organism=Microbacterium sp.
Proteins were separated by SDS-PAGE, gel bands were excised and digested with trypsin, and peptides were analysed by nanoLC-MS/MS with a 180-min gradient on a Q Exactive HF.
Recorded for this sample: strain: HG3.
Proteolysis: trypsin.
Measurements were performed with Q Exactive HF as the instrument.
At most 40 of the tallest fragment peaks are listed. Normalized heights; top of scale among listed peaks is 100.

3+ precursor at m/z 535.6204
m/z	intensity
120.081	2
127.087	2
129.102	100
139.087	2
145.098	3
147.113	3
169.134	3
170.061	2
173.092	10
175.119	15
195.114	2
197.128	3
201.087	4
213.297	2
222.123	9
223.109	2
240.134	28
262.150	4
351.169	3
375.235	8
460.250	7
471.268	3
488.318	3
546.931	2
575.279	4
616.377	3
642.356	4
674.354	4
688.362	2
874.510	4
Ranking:
#1 EKEAERVM[Oxidation]QILSR	99%
PTMs: oxidation on M8
Calculated monoisotopic mass: 1603.8352 Da
Precursor mass error: +2.6 ppm
Cleavages seen: 6 of 12
Measured neutral mass: 1603.839 Da
Order not fixed by the main ion series: E1-K2, E3-M8
Peak annotations: y1 = 175.119, b2-H2O = 240.134, y2 = 262.150, y3 = 375.235, y4 = 488.318, y5 = 616.377, y11-CH4SO²⁺ = 642.356, y11²⁺ = 674.354